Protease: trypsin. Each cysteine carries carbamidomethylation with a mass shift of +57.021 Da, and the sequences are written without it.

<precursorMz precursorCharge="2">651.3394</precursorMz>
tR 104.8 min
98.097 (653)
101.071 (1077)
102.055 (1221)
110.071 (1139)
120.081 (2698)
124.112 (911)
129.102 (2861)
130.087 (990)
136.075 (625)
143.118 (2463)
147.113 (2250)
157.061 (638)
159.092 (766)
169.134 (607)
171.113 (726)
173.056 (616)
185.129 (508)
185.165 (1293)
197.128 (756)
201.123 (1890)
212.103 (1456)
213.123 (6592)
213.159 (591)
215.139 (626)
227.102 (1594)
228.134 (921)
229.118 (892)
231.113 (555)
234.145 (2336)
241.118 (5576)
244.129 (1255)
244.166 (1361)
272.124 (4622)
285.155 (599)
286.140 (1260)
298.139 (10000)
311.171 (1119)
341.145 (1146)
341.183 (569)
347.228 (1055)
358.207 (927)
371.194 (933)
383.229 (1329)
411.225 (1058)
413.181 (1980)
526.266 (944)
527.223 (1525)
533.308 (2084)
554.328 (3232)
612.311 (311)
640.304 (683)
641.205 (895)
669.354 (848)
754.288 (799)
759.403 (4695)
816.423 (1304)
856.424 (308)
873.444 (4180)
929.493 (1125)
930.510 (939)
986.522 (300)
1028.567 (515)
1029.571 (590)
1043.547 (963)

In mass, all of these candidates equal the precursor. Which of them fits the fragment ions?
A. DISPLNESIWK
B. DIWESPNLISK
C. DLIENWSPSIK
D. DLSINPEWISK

D, that is, DLSINPEWISK.

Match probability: 99%
Fragment assignments:
mz,ion
298.139,b3-H2O
759.403,y6
873.444,y7
129.102,y1-H2O
234.145,y2
147.113,y1
533.308,y4
413.181,internal PEW
201.123,a2
527.223,internal NPEW
102.055,immonium E
341.145,internal NPE
411.225,b4-H2O
347.228,y3
130.087,y1-NH3
526.266,internal PEWI
229.118,b2
159.092,immonium W
856.424,y7-NH3
986.522,y8